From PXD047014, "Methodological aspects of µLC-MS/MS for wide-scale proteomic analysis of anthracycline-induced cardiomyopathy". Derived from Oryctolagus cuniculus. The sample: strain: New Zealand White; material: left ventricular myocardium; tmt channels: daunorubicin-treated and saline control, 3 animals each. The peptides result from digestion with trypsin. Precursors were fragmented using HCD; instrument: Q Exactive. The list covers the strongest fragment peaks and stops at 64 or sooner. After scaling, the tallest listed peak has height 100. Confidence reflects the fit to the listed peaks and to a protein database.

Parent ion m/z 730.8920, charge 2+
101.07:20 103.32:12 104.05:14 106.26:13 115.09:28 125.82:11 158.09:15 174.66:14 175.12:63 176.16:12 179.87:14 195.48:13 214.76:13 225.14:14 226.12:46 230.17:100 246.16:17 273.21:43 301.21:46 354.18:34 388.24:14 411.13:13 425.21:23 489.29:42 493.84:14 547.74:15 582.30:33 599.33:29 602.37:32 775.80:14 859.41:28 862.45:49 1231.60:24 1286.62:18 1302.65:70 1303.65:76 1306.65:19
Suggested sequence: (+229.16)-ASTIEMPQQAR, probability 99%
Modified residues: a TMT 6/10/11-plex tag on the N-terminus
Chemical formula: C58[13C]4H106N17[15N]O20S
Precursor error: +2.6 ppm
Share of listed intensity explained: 61%
Cleavages seen: 7 of 10
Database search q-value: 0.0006
Protein match: Phospholamban (PLN, P61015)
Residues: 15-25
Species: Oryctolagus cuniculus
Precursor neutral mass: 1459.769 Da
Order not shown by the fragments: E5-M6, P7-Q9
Labelled peaks: {"cleaved tag": 230.17, "y(1)+": 175.12, "b(6)+": 862.45, "b(1)+": 301.21, "internal PQ": 226.12, "a(1)+": 273.21, "b(3)+": 489.29, "internal PQQ": 354.18, "y(5)-NH3+": 582.30, "b(4)+": 602.37, "y(5)+": 599.33, "y(7)+": 859.41, "internal PQQA": 425.21, "immonium Q": 101.07, "y(2)+": 246.16, "y(1)-NH3+": 158.09, "immonium M": 104.05, "b(2)+": 388.24}